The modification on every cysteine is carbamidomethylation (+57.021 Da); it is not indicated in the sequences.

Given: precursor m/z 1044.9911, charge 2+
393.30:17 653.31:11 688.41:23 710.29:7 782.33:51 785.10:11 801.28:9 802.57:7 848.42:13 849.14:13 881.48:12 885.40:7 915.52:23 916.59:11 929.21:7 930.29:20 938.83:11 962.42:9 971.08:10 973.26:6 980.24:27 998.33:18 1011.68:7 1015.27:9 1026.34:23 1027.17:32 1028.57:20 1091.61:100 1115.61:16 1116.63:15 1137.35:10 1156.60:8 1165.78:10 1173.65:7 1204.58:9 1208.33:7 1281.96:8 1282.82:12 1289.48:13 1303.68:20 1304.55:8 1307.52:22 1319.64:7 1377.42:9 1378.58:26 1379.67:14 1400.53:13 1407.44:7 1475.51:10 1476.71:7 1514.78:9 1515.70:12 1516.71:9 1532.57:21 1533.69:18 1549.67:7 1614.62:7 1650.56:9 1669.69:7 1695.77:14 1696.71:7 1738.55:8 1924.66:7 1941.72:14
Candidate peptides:
* SMGYTDDDLPLVSFQSVSK - highly likely
Molecular formula: C91H141N21O33S
Calculated mass: 2087.9721 Da
Explained intensity: 33%
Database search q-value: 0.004
Observed mass: 2087.968 Da
Residues the ladder does not order: S1-Y4, P10-L11, S13-Q15, S16-K19
Fragment assignments: y10 at 1091.61; y7 at 782.33; b9-H2O at 980.24; b12 at 1307.52; b9 at 998.33; b12-H2O at 1289.48; y8 at 881.48; y11 at 1204.58; y15 at 1650.56; b15 at 1669.69; y14 at 1549.67; b11 at 1208.33; b18-H2O at 1924.66; y12 at 1319.64; b8 at 885.40

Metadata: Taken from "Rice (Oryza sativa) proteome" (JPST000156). This one is from Oryza sativa. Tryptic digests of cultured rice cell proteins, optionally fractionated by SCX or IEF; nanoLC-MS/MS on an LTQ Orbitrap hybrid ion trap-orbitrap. Conditions of this sample: material: undifferentiated cultured cells; extract: tryptic digest. Digestion protease: trypsin. MS instrument: LTQ Orbitrap. Expect fragment mass errors of up to 0.5 m/z.